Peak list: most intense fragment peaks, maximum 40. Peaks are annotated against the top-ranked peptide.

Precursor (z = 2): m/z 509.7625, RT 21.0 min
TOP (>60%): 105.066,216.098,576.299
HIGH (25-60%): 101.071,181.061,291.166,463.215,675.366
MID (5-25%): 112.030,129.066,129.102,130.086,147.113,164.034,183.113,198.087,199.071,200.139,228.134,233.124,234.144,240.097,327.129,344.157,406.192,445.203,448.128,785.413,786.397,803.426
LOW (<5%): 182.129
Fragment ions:
| m/z | ion |
|---|---|
| 101.071 | imm. Q |
| 129.102 | y1-H2O |
| 130.086 | y1-NH3 |
| 147.113 | y1 |
| 198.087 | b2-H2O |
| 199.071 | b2-NH3 |
| 200.139 | int(QV-CO) |
| 216.098 | b2 |
| 228.134 | int(QV) |
| 234.144 | y2 |
| 291.166 | y3 |
| 327.129 | b3-NH3 |
| 344.157 | b3 |
| 406.192 | y4 |
| 445.203 | y5-H2O |
| 463.215 | y5 |
| 576.299 | y6 |
| 675.366 | y7 |
| 785.413 | y8-H2O |
| 786.397 | y8-NH3 |
| 803.426 | y8 |
Matches:
1. SQQVLGDGSK (99%)
PTMs: none | Molecular formula: C41H71N13O17 | Error: +1.3 ppm | Bond coverage: 8 of 9 | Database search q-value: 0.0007 | Protein's organism: Synechococcus elongatus | Specificity: one end was not made by the enzyme

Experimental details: This sample is of Synechococcus elongatus PCC 7942 = FACHB-805 origin. Sample details: strain: PCC 7942; material: isolated thylakoid membranes; genotype: wild type; medium: BG11; treatment: growth light (40 µmol photons m-2 s-1); time: 14 days. Protease for the digest: trypsin. For these measurements the instrument was Q Exactive.